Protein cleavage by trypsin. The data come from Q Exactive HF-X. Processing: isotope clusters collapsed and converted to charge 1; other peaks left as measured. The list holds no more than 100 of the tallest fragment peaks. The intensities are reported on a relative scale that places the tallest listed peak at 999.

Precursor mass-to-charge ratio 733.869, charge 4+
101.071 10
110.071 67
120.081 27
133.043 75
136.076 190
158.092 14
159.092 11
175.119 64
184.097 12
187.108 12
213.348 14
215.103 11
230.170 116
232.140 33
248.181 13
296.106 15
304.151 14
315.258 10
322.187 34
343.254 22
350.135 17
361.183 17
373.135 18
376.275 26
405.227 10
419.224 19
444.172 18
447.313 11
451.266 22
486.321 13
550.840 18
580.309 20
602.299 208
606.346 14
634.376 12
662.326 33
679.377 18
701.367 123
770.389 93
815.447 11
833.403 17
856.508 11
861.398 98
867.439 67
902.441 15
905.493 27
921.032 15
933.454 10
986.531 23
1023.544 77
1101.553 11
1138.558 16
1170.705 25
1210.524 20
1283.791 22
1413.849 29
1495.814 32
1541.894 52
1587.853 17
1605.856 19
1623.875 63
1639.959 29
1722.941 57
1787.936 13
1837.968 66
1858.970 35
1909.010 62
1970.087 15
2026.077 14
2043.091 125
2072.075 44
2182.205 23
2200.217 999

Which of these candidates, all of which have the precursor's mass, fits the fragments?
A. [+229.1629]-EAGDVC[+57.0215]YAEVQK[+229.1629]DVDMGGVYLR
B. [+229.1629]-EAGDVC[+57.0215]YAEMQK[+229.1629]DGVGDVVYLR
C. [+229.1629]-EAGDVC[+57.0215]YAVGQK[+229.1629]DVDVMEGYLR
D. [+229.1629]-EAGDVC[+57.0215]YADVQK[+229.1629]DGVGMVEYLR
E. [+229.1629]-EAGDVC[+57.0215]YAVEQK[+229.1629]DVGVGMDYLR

Best fit: D

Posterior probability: 0.99
Matched peaks:
ion	m/z
y1	175.119
y3	451.266
y4	580.309
y5	679.377
y7	867.439
y10	1138.558
y11	1495.814
y12	1623.875
y13	1722.941
y14	1837.968
y15	1909.010
y16	2072.075
b4	602.299
b5	701.367
b6	861.398
b9	1210.524
y1-17	158.092
y12-18	1605.856
a6	833.403
internal YAD	350.135
imm(Q)	101.071
imm(C(cam))	133.043
imm(Y)	136.076
intact tag	230.170